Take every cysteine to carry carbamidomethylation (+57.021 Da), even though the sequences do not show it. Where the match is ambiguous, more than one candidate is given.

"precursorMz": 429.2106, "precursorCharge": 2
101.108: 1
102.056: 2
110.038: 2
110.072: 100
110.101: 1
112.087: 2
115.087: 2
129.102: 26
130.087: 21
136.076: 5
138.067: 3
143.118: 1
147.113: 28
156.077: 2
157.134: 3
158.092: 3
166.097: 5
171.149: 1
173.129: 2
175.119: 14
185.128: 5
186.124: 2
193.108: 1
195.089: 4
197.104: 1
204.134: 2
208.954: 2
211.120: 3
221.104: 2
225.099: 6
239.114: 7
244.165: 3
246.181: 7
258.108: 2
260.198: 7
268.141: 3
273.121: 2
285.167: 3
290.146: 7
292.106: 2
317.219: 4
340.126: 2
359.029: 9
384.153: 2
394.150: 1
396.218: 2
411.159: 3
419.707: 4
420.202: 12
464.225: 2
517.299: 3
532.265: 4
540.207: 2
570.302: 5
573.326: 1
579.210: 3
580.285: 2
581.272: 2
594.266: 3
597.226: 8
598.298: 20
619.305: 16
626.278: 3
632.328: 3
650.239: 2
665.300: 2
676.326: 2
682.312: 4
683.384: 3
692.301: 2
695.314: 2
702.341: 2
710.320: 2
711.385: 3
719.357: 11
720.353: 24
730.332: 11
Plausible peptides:
1) HTSIEDR (0.90)
Chemical formula: C34H56N12O14 | Mass error: +3.2 ppm | Matched intensity: 41% | Cleavages seen: 4 of 6 | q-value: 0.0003 | Source protein: Nuclease SbcCD subunit D (sbcD, A0AAP7NC46) | Species: Bacillus amyloliquefaciens | Order not fixed by the main ion series: S3-E5
What each peak is:
175.119 y(1)
290.146 y(2)
619.305 y(5)
720.353 y(6)
239.114 b(2)
158.092 y(1)-NH3
273.121 y(2)-NH3
702.341 y(6)-H2O
221.104 b(2)-H2O
211.120 a(2)
420.202 precursor-H2O²⁺
102.056 imm. E
110.072 imm. H
112.087 imm. R-NH3
Likely interfering peptide: HSDAEGLK [z=2] - y(1) 147.113, b(2) 225.099, y(2) 260.198, y(3) 317.219, b(3) 340.126, b(4) 411.159, y(5) 517.299, b(5) 540.207, b(6) 597.226, y(6) 632.328, y(7) 719.357

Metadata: The sample originates from Bacillus amyloliquefaciens. Protease: trypsin. Note that the instrument was Q Exactive.